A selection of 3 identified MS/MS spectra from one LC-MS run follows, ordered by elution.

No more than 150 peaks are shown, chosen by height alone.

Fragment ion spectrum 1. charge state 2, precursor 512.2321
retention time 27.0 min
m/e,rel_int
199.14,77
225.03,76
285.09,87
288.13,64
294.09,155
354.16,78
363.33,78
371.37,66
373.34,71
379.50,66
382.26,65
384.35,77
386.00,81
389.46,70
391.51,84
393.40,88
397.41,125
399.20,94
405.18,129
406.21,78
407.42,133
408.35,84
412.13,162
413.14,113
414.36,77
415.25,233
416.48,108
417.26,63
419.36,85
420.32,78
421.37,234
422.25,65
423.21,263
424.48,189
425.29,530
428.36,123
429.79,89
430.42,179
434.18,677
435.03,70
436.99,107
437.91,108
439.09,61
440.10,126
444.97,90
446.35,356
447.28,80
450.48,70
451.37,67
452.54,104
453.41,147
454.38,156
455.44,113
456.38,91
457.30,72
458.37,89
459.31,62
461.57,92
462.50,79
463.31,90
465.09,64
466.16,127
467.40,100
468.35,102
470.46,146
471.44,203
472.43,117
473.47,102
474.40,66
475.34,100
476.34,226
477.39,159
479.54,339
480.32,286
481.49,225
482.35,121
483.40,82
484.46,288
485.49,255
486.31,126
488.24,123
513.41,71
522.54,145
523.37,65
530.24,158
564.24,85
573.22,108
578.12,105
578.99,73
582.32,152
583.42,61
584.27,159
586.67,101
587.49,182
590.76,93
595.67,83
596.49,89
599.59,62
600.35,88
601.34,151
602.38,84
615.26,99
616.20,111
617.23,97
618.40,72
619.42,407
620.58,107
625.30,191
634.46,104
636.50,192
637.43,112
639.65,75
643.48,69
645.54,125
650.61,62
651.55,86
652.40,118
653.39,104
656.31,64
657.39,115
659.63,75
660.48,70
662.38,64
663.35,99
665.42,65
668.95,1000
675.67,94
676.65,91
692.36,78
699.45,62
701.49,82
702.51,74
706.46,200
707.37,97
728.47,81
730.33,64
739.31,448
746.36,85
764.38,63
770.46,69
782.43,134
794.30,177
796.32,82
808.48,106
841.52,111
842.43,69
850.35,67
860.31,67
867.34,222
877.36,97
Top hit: GVQNMAEM(ox)K [confident, 99%]
Monoisotopic mass: 1022.4525 Da
Matched peaks: y2 (294.09), y3 (423.21), y5 (625.30), y6 (739.31), y7 (867.34), y7^2+ (434.18), b3 (285.09), b4 (399.20), b5 (530.24), b6 (601.34), b7 (730.33), b8 (877.36), y7-NH3 (850.35), y7-H2O^2+ (425.29), b4-NH3 (382.26), b8-NH3 (860.31)

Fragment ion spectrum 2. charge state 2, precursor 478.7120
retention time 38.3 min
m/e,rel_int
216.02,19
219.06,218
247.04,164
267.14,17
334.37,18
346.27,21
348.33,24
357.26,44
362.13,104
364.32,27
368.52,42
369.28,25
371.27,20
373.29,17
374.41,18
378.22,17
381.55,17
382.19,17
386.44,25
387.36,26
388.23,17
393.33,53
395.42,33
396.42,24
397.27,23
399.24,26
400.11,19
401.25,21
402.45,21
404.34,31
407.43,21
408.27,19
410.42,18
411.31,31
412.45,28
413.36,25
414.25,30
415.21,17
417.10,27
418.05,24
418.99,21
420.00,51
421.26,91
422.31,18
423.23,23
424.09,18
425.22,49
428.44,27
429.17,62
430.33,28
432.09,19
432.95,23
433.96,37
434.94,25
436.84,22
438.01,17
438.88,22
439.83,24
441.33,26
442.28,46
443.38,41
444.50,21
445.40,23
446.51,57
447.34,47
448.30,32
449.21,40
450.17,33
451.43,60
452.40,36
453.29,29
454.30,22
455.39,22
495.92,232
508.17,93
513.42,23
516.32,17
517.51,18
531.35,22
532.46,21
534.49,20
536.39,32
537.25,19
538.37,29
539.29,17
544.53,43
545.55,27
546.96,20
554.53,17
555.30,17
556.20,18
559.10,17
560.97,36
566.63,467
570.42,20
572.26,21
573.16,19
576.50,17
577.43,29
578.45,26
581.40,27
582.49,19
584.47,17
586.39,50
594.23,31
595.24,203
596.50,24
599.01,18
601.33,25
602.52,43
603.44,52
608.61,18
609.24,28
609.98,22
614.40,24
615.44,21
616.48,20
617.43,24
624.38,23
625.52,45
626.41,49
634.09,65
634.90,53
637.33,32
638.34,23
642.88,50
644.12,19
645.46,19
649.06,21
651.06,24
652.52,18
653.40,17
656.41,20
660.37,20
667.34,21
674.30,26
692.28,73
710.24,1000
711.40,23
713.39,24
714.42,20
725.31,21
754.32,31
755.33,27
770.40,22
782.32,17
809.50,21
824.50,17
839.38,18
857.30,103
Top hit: VFDSSMDR [fairly confident, 95%]
Monoisotopic mass: 955.4069 Da
Matched peaks: y3 (421.26), y4 (508.17), y5 (595.24), y6 (710.24), y7 (857.30), b2 (247.04), b3 (362.13), b4 (449.21), a2 (219.06), y3 iso1 (422.31), y6 iso1 (711.40)

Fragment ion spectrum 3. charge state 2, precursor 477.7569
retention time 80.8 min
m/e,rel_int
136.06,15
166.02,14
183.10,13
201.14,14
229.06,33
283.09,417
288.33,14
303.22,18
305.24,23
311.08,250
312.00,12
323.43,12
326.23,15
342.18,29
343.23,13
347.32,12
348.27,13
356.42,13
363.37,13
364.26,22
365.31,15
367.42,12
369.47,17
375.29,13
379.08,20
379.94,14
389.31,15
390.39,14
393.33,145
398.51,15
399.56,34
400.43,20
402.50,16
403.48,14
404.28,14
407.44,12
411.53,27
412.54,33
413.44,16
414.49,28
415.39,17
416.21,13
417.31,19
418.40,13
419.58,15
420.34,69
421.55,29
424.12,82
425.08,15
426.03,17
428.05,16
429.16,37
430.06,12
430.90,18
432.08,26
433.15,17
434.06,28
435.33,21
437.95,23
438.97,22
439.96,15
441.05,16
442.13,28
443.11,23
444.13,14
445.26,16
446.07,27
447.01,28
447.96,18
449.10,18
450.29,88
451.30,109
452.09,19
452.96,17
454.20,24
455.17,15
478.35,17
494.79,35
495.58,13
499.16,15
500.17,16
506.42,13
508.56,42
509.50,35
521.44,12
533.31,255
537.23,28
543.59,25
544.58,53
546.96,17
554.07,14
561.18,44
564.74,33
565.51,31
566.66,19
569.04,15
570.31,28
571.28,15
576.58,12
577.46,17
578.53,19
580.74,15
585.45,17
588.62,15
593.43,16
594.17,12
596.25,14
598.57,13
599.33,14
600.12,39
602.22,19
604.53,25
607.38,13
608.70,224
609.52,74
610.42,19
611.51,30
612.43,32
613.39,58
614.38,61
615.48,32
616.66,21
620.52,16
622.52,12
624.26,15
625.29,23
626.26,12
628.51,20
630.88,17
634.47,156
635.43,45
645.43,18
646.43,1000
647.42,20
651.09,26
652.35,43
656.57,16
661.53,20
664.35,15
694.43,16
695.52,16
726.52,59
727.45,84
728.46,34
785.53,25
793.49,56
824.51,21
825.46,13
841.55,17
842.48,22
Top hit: LDLYFQR [fairly confident, 90%]
Monoisotopic mass: 953.4971 Da
Matched peaks: y3 (450.29), y4 (613.39), y5 (726.52), b2 (229.06), b3 (342.18), b5 (652.35), b5-H2O (634.47), b5-H2O iso1 (635.43)

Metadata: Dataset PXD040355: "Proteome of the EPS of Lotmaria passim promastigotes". Late-log promastigotes were incubated 16 h in serum-free BHT. The supernatant was filtered and ultracentrifuged at 100,000 x g. The pellet was concentrated by short SDS-PAGE, in-gel trypsin digested, desalted on C18, and analysed by reversed-phase LC-MS/MS on an LTQ Orbitrap Velos. Sample details: organism: Lotmaria passim; material: extracellular polymeric substances with extracellular vesicles from promastigotes; time: late-log phase; extract: 100,000 x g ultracentrifugation pellet, in-gel trypsin digest. Protein cleavage by trypsin. Recorded with CID fragmentation (instrument: LTQ Orbitrap Velos). Low-resolution MS/MS; allow 0.5 m/z on fragment masses.